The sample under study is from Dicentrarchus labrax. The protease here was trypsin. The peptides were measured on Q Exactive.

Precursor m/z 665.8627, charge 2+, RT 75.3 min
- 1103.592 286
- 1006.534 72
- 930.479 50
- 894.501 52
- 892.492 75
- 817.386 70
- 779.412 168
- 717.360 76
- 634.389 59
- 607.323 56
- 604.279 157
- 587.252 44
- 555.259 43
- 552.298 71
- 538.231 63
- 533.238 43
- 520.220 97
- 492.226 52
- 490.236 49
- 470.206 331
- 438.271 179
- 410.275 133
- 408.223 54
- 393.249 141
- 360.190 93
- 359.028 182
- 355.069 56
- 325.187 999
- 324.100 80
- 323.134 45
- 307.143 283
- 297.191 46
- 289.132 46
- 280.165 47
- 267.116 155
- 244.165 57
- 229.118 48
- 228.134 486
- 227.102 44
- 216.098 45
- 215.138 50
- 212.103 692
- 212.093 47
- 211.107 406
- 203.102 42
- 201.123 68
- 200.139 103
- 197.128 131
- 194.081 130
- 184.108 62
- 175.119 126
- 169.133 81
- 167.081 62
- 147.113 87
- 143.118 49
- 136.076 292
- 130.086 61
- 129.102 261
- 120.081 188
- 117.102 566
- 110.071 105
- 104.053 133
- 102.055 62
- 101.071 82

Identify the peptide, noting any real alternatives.
VQPNLIPVYC(+57.02)K [almost certain]

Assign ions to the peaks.
b3 325.187 | internal-PN 212.103 | b2 228.134 | b2-NH3 211.107 | y3 470.206 | imm. Y 136.076 | y9 1103.592 | y2 307.143 | y1-H2O 129.102 | internal-PNLI 438.271 | y6 779.412 | internal-PV 197.128 | a2 200.139 | internal-PVYC(+57.02) 520.220 | internal-PVY 360.190 | y1 147.113 | imm. Q 101.071 | internal-PV-CO 169.133 | internal-YC(+57.02) 324.100 | y7 892.492 | y8 1006.534 | y9(2+) 552.298 | internal-PN-CO 184.108 | y1-NH3 130.086 | internal-PNLIPV 634.389 | a3 297.191 | y2-H2O 289.132

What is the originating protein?
Sodium/potassium-transporting ATPase subunit beta (A0A8P4KIY0), residues 204 to 214.

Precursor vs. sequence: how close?
The m/z should be 665.8630 in theory, so the error is -0.5 ppm.

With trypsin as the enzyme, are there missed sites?
No missed sites.

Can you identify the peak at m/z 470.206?
The identity of the m/z 470.206 peak is y3: the last 3 residues (YCK), charge 1+.